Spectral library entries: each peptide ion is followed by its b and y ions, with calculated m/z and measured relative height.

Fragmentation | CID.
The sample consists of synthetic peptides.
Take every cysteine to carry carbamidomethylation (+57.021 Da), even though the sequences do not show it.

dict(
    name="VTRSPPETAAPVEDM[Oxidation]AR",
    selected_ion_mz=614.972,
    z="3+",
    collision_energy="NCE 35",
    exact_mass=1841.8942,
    productMz=[175.119,197.099,201.123,246.156,271.158,319.134,319.685,357.224,368.668,384.206,393.191,417.195,434.730,444.257,452.713,470.248,488.232,505.767,508.218,538.756,541.309,554.293,603.277,603.828,637.261,638.362,668.349,700.330,725.862,736.329,743.846,767.405,799.380,821.896,833.382,868.452,872.420,904.419,939.489,975.456,1010.527,1076.504,1107.579],
    abundance=[0.001,0.008,0.002,0.007,0.001,0.002,0.002,0.004,0.001,0.011,0.012,0.601,0.015,0.004,0.161,0.243,0.022,0.973,0.057,0.010,0.004,0.065,0.076,0.136,0.079,0.028,0.064,0.003,0.011,0.039,0.003,0.024,0.030,0.007,1.000,0.018,0.001,0.068,0.051,0.009,0.269,0.002,0.001],
    ann=["y1","y3++","b2","y2","b5++","y5++","b6++","b3","y6++","b7++","y3","y7++","b8++","b4","y8++","b9++","y9++","b10++","y4","y10++","b5","b11++","y11++","b12++","y5","b6","b13++","y13++","b14++","y6","y14++","b7","b15++","y15++","y7","b8","y16++","y8","b9","y9","b10","y10","b11"]
)

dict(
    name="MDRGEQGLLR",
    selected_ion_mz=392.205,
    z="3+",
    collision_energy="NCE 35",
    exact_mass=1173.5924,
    productMz=[175.119,201.147,202.092,229.658,230.602,247.075,288.203,293.687,295.124,358.208,359.153,386.719,387.664,401.287,403.176,444.206,458.309,460.197,464.770,522.283,586.367,589.240,715.410,717.298,772.431,774.320,887.404],
    abundance=[0.167,0.068,0.015,0.026,0.009,0.043,0.388,0.106,0.120,0.048,0.497,0.534,0.002,0.162,0.026,0.197,1.000,0.048,0.226,0.987,0.148,0.172,0.002,0.025,0.003,0.031,0.003],
    ann=["y1","y3++","b3++","y4++","b4++","b2","y2","y5++","b5++","y6++","b6++","y7++","b7++","y3","b3","b8++","y4","b4","y8++","y9++","y5","b5","y6","b6","y7","b7","b8"]
)

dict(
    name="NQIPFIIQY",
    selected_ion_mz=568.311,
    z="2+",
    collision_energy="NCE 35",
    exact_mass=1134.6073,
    productMz=[182.081,243.109,310.140,356.193,423.224,453.246,536.308,600.314,683.376,713.398,780.429,826.482,893.513,954.541,1021.572],
    abundance=[0.116,0.096,0.146,0.282,0.680,0.034,0.080,0.061,0.011,1.000,0.349,0.323,0.023,0.294,0.010],
    ann=["y1","b2","y2","b3","y3","b4","y4","b5","y5","b6","y6","b7","y7","b8","y8"]
)

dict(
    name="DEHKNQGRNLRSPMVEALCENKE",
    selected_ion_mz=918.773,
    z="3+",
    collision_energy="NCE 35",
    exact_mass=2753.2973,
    productMz=[260.124,276.155,340.139,382.136,390.198,405.180,432.200,483.231,496.721,510.231,519.241,540.253,546.255,596.794,624.274,674.845,679.272,703.818,718.361,752.332,766.887,781.869,792.356,809.354,832.408,863.393,881.942,895.432,965.455,973.483,981.982,992.435,1066.023,1079.498,1091.504,1123.044,1187.092,1192.582,1222.544,1255.621,1304.129,1319.597,1348.683,1406.629,1435.715,1562.730],
    abundance=[0.002,0.047,0.007,0.082,0.167,0.046,0.010,0.031,0.020,0.070,0.080,0.021,0.020,0.068,0.037,0.198,0.226,0.034,0.157,0.046,0.072,0.086,0.223,0.036,1.000,0.306,0.270,0.125,0.068,0.212,0.856,0.148,0.131,0.055,0.058,0.351,0.230,0.279,0.076,0.030,0.087,0.114,0.005,0.081,0.004,0.020],
    ann=["y4++","y2","y5++","b3","y3","b7++","y7++","b8++","y8++","b4","y4","b9++","y9++","b10++","b5","b11++","y5","y12++","b12++","b6","b13++","y13++","y6","b7","b14++","y7","b15++","y15++","b8","y16++","b17++","y8","y18++","b9","y9","y19++","y20++","b10","y10","y21++","b22++","y11","b11","y12","b12","y13"]
)

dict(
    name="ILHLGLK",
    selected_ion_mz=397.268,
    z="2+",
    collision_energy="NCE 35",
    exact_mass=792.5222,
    productMz=[147.113,215.655,227.175,260.197,267.674,284.184,317.218,324.216,340.726,364.234,430.302,477.318,534.340,567.361,647.424,680.445],
    abundance=[0.033,0.001,0.181,0.007,0.001,0.370,0.079,0.001,0.179,0.106,0.133,0.042,0.021,1.000,0.092,0.152],
    ann=["y1","y4++","b2","y2","b5++","y5++","y3","b6++","y6++","b3","y4","b4","b5","y5","b6","y6"]
)

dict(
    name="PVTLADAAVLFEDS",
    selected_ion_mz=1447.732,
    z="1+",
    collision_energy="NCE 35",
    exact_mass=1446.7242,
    productMz=[411.260,482.297,497.188,597.324,610.272,668.361,709.340,739.398,780.377,838.467,851.415,951.551,966.441,1037.479,1098.619,1150.563,1227.662,1251.610,1342.689],
    abundance=[0.013,0.041,0.005,0.229,0.011,0.116,0.031,0.529,0.022,1.000,0.039,0.864,0.035,0.021,0.631,0.007,0.540,0.024,0.817],
    ann=["b4","b5","y4","b6","y5","b7","y6","b8","y7","b9","y8","b10","y9","y10","b11","y11","b12","y12","b13"]
)

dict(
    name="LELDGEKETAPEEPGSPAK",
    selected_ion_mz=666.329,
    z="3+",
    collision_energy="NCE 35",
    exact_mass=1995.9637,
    productMz=[201.621,218.150,243.134,278.658,315.203,343.179,356.218,402.235,456.227,457.727,459.256,471.245,491.746,508.251,528.266,542.269,543.769,556.309,592.296,606.791,656.817,657.309,685.352,721.338,735.360,763.870,769.865,785.404,798.375,814.394,821.384,841.891,877.926,890.418,911.447,914.447,925.936,942.447,982.484,1015.494,1083.532,1086.531,1183.584,1212.574,1312.627,1441.669],
    abundance=[0.001,0.002,0.079,0.025,0.037,0.001,0.088,0.007,1.000,0.013,0.013,0.031,0.075,0.028,0.007,0.009,0.119,0.268,0.013,0.003,0.041,0.102,0.081,0.156,0.010,0.080,0.006,0.008,0.009,0.047,0.156,0.018,0.636,0.003,0.449,0.018,0.007,0.026,0.019,0.036,0.005,0.470,0.001,0.002,0.005,0.009],
    ann=["y4++","y2","b2","y6++","y3","y7++","b3","y4","y9++","b8++","y5","b4","y10++","b9++","b5","y11++","b10++","y6","b11++","y12++","b12++","b6","y7","b13++","y14++","y15++","b14++","b7","b15++","y8","y16++","b16++","y17++","b17++","y9","b8","b18++","y18++","y10","b9","y11","b10","b11","y12","b12","b13"]
)

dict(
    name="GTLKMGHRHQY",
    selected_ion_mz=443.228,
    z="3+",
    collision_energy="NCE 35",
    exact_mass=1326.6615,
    productMz=[159.076,182.081,266.152,310.140,363.192,399.194,400.255,464.714,509.772,528.761,573.801,585.303,603.300,725.376,797.380,928.421],
    abundance=[0.026,0.127,0.034,0.226,0.185,0.266,0.021,0.198,0.546,0.618,0.419,1.000,0.036,0.039,0.017,0.021],
    ann=["b2","y1","b5++","y2","b7++","y6++","b4","y7++","b9++","y8++","b10++","y9++","y4","b7","y6","y7"]
)

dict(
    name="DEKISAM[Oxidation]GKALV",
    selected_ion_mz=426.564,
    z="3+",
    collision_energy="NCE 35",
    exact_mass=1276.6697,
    productMz=[118.086,187.090,231.170,244.166,245.077,287.148,302.207,317.683,322.666,353.202,373.172,396.184,396.718,424.695,430.302,453.260,486.256,487.324,517.307,524.261,573.288,580.803,581.829,634.359,644.325,705.396,791.360,792.428,848.382,905.512,976.477,1033.607,1047.514],
    abundance=[0.001,0.006,0.020,0.008,0.214,0.011,0.008,0.232,0.034,0.124,0.041,0.259,0.259,0.001,0.008,0.112,0.073,0.353,0.986,0.097,0.124,1.000,0.226,0.074,0.125,0.005,0.014,0.020,0.004,0.004,0.001,0.001,0.002],
    ann=["y1","b3++","y2","y5++","b2","b5++","y3","y6++","b6++","y7++","b3","b7++","y8++","b8++","y4","y9++","b4","y5","y10++","b10++","b5","b11++","y11++","y6","b6","y7","b7","y8","b8","y9","b9","y10","b10"]
)

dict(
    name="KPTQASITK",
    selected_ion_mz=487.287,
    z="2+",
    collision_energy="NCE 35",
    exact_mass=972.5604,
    productMz=[147.113,226.155,228.134,248.160,260.160,324.190,327.203,361.245,363.711,414.235,423.240,448.277,455.261,519.314,526.298,613.330,647.372,726.414,748.420,827.462,845.473],
    abundance=[0.083,0.181,0.082,0.476,0.040,0.007,0.032,0.021,0.039,0.113,0.103,0.053,0.673,0.011,0.008,0.026,0.051,1.000,0.031,0.397,0.137],
    ann=["y1","b2","b4++","y2","y5++","y6++","b3","y3","b7++","b8++","y8++","y4","b4","y5","b5","b6","y6","b7","y7","b8","y8"]
)

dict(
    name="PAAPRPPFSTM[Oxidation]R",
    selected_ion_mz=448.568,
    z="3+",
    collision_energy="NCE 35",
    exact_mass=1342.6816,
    productMz=[169.097,175.119,212.105,240.134,247.148,295.674,329.155,337.187,344.200,377.681,417.735,423.202,426.208,493.288,504.258,510.234,511.775,552.785,585.292,588.303,590.341,623.822,657.302,687.394,754.355,834.462,851.408],
    abundance=[0.128,0.030,0.010,0.081,0.015,0.005,0.013,0.003,0.009,0.024,0.044,0.019,0.048,0.005,0.011,0.020,0.019,0.407,0.007,1.000,0.024,0.668,0.009,0.003,0.001,0.002,0.016],
    ann=["b2","y1","y3++","b3","b5++","b6++","y5++","b4","b7++","y6++","b8++","y3","y7++","b5","y8++","y4","b10++","y9++","b11++","y10++","b6","y11++","y5","b7","y6","b8","y7"]
)

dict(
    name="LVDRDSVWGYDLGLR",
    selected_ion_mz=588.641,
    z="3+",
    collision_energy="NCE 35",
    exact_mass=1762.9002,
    productMz=[173.116,175.119,213.160,229.658,242.648,287.171,288.203,300.161,328.187,343.677,345.224,368.703,393.211,397.214,458.309,484.288,486.251,490.253,514.762,539.788,573.336,583.304,599.315,640.817,653.807,686.347,710.349,718.868,736.399,738.859,776.381,785.415,793.420,795.402,825.915,971.495,979.500,1028.516,1078.568,1165.600,1191.579,1306.606],
    abundance=[0.002,0.015,0.059,0.010,0.010,0.005,0.058,0.010,0.017,0.017,0.377,0.079,0.080,0.083,0.265,0.034,0.510,0.672,0.270,0.035,0.492,0.002,0.018,0.008,0.309,0.068,0.310,0.029,0.338,0.088,1.000,0.715,0.650,0.137,0.090,0.109,0.145,0.077,0.010,0.001,0.004,0.006],
    ann=["y3++","y1","b2","y4++","b4++","y5++","y2","b5++","b3","b6++","y3","y6++","b7++","y7++","y4","b4","b8++","y8++","b9++","y9++","y5","y10++","b5","y11++","b11++","b6","b12++","y12++","y6","b13++","y13++","b7","y7","b14++","y14++","b8","y8","b9","y9","y10","b10","b11"]
)